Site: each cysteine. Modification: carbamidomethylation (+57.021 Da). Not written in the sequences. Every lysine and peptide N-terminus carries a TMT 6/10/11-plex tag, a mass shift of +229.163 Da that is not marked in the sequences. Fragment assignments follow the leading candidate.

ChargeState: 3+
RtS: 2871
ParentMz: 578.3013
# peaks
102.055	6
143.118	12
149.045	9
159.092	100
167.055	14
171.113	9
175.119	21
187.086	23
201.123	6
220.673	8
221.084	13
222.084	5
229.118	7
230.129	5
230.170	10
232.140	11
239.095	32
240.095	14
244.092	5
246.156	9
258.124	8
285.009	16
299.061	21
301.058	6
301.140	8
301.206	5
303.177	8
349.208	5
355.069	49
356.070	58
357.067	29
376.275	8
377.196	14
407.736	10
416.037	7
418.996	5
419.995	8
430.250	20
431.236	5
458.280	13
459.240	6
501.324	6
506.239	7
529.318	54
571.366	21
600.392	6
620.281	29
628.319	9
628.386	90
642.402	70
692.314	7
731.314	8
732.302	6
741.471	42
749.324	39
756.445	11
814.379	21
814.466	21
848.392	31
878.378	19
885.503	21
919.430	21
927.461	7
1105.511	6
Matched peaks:
175.119,y1
246.156,y2
377.196,y3
506.239,y4
620.281,y5
749.324,y6
848.392,y7
919.430,y8
1105.511,y9
301.206,b1
430.250,b2
529.318,b3
628.386,b4
814.466,b5
885.503,b6
731.314,y6-H2O
732.302,y6-NH3
501.324,a3
600.392,a4
143.118,int. AV-CO
171.113,int. AV
201.123,int. EV-CO
229.118,int. EV
230.129,int. WA-CO
244.092,int. EN
258.124,int. WA
102.055,immonium E
159.092,immonium W
230.170,whole tag
Assignment: AEVVWAVENEMAR [firm, 99%]
Chemical formula: C73[13C]4H122N19[15N]O23S; Precursor error: +0.2 ppm; Explained intensity: 49%; Observed mass: 1731.882 Da
Probably co-isolated: DLIAVLGENM[Oxidation]QAGR (3+, m/z 577.98): y2 232.140, y3 303.177, y4 431.236, b2 458.280, b3 571.366, b4 642.402, y6 692.314, b5 741.471, y8 878.378

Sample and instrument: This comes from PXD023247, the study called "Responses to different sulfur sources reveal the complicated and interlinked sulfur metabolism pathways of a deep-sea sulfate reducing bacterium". The sample was obtained from Oceanidesulfovibrio marinus. Conditions of this sample: run type: fraction series; strain: CS1; material: cells. The protease used was trypsin. Spectra from Q Exactive Plus, fragmentation method HCD.